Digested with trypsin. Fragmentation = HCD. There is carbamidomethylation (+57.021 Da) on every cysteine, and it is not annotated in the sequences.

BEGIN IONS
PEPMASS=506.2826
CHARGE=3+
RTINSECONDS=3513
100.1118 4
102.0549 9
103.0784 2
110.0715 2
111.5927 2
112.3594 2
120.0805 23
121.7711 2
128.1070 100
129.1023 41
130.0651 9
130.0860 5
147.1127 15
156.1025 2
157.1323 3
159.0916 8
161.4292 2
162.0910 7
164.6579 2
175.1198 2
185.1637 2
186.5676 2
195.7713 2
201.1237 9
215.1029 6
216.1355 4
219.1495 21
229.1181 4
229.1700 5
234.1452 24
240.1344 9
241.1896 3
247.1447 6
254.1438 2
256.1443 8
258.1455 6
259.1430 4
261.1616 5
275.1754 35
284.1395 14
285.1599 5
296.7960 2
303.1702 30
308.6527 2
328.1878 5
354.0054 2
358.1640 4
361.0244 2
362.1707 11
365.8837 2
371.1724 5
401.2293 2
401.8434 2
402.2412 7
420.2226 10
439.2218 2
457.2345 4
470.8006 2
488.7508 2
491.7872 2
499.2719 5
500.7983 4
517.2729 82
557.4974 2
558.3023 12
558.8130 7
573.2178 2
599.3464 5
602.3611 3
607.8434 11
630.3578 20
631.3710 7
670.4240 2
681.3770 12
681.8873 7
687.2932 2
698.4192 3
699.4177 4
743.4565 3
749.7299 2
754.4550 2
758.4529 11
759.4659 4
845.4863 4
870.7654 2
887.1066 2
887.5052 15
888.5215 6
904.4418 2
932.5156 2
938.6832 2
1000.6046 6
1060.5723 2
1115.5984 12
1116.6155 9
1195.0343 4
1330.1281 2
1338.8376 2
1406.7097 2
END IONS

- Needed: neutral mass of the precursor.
  In daltons, 1515.826, from (m/z − 1.00728) × 3.

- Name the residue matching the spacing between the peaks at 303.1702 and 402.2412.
  The spacing comes out at 99.0710. That corresponds to valine (V), residue mass 99.0684.

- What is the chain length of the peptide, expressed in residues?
  It contains 12 residues.

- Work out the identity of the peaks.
  Imm-E = 102.0549 | Imm-F = 120.0805 | a1 = 128.1070 | y1-H2O = 129.1023 | y1-NH3 = 130.0860 | y1 = 147.1127 | b1 = 156.1025 | Imm-W = 159.0916 | int. DI-CO = 201.1237 | int. VD = 215.1029 | y2-H2O = 216.1355 | int. FV-CO = 219.1495 | int. DI = 229.1181 | y2 = 234.1452 | int. EK-H2O = 240.1344 | int. FV = 247.1447 | int. PW-CO = 256.1443 | int. EK = 258.1455 | y4(2+) = 259.1430 | a2 = 275.1754 | int. PW = 284.1395 | b2-H2O = 285.1599 | b2 = 303.1702 | int. VDI = 328.1878 | int. DIE = 358.1640 | int. FVD = 362.1707 | int. PWS = 371.1724 | b3 = 402.2412 | y3 = 420.2226 | b8-H2O(2+) = 491.7872 | y4-H2O = 499.2719 | b8(2+) = 500.7983 | b4 = 517.2729 | y9(2+) = 558.3023 | y10(2+) = 607.8434 | b5 = 630.3578 | y11(2+) = 681.3770 | y6 = 758.4529 | y7 = 887.5052 | y9 = 1115.5984

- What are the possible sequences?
  [+42.0106]-IFVDIEKLPWSK
Estimated probability: 0.99

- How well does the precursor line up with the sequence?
  The computed m/z is 506.2852; the error is therefore -5.1 ppm.

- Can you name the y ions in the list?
  y1, y2, y3, y4, y6, y7, y9, y10 and y11.

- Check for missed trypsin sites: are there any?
  The missed-cleavage count is 1, with no cut after K7.